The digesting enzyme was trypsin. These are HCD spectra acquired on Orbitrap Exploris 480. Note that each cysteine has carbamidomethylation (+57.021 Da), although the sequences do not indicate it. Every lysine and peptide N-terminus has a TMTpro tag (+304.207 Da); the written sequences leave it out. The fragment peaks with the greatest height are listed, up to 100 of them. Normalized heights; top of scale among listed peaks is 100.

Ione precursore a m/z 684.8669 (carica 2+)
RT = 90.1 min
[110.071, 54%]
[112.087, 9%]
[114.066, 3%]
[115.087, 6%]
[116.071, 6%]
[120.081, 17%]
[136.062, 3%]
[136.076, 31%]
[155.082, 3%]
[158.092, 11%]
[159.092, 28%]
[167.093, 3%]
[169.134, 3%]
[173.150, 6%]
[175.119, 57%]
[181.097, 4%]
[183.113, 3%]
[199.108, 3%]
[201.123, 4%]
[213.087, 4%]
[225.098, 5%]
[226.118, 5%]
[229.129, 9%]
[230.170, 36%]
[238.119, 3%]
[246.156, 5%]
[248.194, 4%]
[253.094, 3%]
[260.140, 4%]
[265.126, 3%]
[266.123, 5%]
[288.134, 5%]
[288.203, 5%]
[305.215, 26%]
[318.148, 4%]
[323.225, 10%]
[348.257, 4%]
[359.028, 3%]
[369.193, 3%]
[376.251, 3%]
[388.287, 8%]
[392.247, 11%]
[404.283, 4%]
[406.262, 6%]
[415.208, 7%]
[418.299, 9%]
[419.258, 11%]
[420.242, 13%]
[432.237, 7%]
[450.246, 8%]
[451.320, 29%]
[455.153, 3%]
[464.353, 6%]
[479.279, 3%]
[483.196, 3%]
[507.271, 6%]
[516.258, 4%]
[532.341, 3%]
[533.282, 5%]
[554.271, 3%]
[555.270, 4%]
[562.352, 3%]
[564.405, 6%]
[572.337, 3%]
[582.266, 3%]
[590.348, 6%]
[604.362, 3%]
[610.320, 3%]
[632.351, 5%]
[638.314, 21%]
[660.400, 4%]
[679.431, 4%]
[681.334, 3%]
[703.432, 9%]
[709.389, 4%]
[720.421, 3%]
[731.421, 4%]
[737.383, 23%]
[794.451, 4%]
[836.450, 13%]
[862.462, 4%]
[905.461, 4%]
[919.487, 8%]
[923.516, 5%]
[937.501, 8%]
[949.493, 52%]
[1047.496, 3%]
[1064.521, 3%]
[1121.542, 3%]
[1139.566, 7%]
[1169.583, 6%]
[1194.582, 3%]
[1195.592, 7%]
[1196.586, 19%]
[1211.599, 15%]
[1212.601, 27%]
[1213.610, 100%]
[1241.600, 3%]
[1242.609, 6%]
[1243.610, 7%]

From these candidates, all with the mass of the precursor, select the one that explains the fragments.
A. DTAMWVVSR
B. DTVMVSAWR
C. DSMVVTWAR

Best fit: C
Looking at matched b and y ions, we get 3 for A, 6 for B and 14 for C.

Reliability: near certain, 99%
Peak assignments: 175.119 y1, 246.156 y2, 432.237 y3, 533.282 y4, 632.351 y5, 731.421 y6, 862.462 y7, 949.493 y8, 420.242 b1, 507.271 b2, 638.314 b3, 737.383 b4, 836.450 b5, 937.501 b6, 158.092 y1-NH3, 229.129 y2-NH3, 415.208 y3-NH3, 516.258 y4-NH3, 919.487 b6-H2O, 392.247 a1, 479.279 a2, 610.320 a3, 709.389 a4, 318.148 SMV internal, 112.087 imm. R-NH3, 159.092 imm. W, 305.215 intact tag